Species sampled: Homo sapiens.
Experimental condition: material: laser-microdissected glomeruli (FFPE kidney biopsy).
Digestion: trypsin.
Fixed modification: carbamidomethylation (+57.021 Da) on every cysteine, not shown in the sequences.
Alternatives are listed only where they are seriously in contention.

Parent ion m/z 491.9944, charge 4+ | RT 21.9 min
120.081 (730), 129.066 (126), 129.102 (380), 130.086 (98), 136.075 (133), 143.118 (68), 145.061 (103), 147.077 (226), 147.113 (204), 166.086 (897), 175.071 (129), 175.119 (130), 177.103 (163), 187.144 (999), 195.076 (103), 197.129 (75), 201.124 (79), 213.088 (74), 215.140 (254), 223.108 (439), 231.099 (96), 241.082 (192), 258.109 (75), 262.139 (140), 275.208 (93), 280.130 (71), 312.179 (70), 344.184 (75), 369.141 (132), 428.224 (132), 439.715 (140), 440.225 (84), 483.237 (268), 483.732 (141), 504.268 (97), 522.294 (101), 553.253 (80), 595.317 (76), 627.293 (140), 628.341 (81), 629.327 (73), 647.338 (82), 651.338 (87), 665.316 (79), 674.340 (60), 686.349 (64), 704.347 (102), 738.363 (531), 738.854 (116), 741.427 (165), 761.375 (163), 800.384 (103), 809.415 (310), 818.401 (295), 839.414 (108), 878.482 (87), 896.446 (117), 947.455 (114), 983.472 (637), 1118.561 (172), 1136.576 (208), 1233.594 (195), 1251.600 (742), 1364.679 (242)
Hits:
* TIEEQLDEEHLESHKK (prob. 99%)
Formula: C83H133N23O32
Precursor mass error: -0.1 ppm
Intensity explained: 38%
Backbone bonds with an ion: 11 of 15
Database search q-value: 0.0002
Order not shown by the fragments: T1-I2, E4-Q5, E12-H14
Peak annotations:
129.10  y1-H2O
130.09  y1-NH3
147.11  y1
187.14  a2
197.13  b2-H2O
215.14  b2
275.21  y2
344.18  b3
504.27  y8++
628.34  y5
674.34  y11-NH3++
738.36  y12-NH3++
741.43  y6
878.48  y7
1118.56  y9-H2O
1136.58  y9
1233.59  y10-H2O
1251.60  y10
1364.68  y11